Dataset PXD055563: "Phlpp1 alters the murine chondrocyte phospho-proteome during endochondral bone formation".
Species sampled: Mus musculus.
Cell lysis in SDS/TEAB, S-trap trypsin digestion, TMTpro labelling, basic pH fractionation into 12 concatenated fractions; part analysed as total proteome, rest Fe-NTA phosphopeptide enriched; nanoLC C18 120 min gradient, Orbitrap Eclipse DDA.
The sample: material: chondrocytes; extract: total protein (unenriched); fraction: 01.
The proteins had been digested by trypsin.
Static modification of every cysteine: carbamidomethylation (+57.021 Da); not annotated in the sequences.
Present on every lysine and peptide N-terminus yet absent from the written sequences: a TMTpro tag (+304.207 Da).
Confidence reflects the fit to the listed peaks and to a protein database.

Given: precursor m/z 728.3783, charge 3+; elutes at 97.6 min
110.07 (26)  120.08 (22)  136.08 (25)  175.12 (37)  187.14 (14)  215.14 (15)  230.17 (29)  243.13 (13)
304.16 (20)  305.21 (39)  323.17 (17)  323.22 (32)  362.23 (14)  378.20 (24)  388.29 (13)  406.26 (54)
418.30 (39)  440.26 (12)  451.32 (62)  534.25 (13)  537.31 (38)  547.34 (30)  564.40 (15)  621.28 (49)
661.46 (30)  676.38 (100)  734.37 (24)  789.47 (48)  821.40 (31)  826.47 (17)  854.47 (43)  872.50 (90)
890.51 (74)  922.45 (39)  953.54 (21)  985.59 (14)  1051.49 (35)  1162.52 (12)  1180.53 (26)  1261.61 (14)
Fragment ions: 175.12 (y1 +R) | 304.16 (y2 +E) | 534.25 (y4 +TE) | 621.28 (y5 +S) | 734.37 (y6 +I) | 821.40 (y7 +S) | 922.45 (y8 +T) | 1051.49 (y9 +E) | 1180.53 (y10 +E) | 418.30 (b1 +L) | 547.34 (b2 +E) | 676.38 (b3 +E) | 789.47 (b4 +L) | 890.51 (b5 +T) | 1162.52 (y10-H2O) | 872.50 (b5-H2O) | 985.59 (b6-H2O) | 187.14 (internal LT-CO) | 215.14 (internal LT) | 243.13 (internal EL) | 305.21 (tag ion)
Candidates, best first:
- LEELTLEETSISTEER 0.99
Error: -2.1 ppm; Intensity explained: 60%; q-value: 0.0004; Protein match: N-alpha-acetyltransferase 25, NatB auxiliary subunit (Naa25, Q8BWZ3); Protein positions: 920-935; Species: Mus musculus